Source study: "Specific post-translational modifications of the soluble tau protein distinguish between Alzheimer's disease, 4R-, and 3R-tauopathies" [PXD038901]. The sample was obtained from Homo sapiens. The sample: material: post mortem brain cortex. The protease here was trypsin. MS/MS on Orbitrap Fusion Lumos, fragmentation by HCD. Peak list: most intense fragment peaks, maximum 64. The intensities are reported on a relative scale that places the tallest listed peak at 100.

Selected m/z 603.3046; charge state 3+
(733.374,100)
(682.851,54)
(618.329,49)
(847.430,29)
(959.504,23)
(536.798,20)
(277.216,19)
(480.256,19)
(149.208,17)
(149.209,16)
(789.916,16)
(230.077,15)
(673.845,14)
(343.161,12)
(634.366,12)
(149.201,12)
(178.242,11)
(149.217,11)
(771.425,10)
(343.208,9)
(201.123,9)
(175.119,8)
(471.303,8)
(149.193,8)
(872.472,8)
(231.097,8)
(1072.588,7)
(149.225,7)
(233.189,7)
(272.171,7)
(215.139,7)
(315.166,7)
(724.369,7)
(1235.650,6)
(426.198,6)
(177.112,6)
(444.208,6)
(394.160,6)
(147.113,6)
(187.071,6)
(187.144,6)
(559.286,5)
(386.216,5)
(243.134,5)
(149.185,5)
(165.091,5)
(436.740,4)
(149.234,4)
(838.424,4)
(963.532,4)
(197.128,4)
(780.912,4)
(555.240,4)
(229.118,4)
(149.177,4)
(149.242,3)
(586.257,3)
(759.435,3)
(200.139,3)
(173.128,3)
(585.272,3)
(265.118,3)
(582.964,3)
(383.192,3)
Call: [Carbamyl]-ADLTEYLSTHYKAPR 85%
Mods: carbamylation on the N-terminus; Chemical formula: C80H122N22O26; Calculated monoisotopic mass: 1806.8901 Da; Species: Homo sapiens; Order not shown by the fragments: none
Identified fragments:
173.128: int. LS-28
175.119: y1
187.144: int. LT-28
197.128: int. LT-18
200.139: int. KA
201.123: int. LS
215.139: int. LT
229.118: int. DL
230.077: b2
231.097: int. TE
272.171: y2
315.166: a3
343.161: b3
343.208: y3
386.216: y6^2
394.160: int. TEY
426.198: b4-18
436.740: y7^2
444.208: b4
471.303: y4
480.256: y8^2
536.798: y9^2
555.240: b5-18
618.329: y10^2
634.366: y5
673.845: y11-18^2
682.851: y11^2
724.369: y12-18^2
733.374: y12^2
771.425: y6
780.912: y13-18^2
789.916: y13^2
838.424: y14-18^2
847.430: y14^2
872.472: y7
959.504: y8
1072.588: y9
1235.650: y10